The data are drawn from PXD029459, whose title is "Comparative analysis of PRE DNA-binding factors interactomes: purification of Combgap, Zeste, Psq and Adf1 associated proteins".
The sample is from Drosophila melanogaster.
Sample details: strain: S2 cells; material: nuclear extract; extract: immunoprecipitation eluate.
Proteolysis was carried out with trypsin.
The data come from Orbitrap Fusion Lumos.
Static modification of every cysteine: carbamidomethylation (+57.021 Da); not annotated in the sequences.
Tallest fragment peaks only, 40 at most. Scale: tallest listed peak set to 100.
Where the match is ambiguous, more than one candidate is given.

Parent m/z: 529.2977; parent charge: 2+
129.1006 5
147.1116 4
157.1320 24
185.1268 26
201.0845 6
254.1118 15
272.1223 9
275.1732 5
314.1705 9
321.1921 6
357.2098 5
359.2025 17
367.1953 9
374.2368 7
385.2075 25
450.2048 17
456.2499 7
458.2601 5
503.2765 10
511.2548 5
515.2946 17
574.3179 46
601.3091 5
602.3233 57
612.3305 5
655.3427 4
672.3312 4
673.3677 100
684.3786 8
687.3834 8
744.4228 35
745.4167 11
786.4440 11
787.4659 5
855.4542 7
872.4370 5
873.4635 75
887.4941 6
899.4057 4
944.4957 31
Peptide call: LAQ[Deamidated]AVAEVQK
ID confidence: near certain, 99%
Modified residues: deamidation on Q3 | Elemental formula: C46H80N12O16 | Share of listed intensity explained: 51% | Backbone bonds with an ion: 9 of 9 | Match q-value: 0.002 | Neutral mass: 1056.581 Da
Fragment ions: y1-H2O (129.1006) | y1 (147.1116) | a2 (157.1320) | b2 (185.1268) | AQ[Deamidated] internal (201.0845) | AQ[Deamidated]A internal (272.1223) | y2 (275.1732) | b3 (314.1705) | y3-NH3 (357.2098) | b4-H2O (367.1953) | y3 (374.2368) | b4 (385.2075) | y4 (503.2765) | y5 (574.3179) | y7 (744.4228) | y8-H2O (855.4542) | y8 (873.4635) | y9 (944.4957)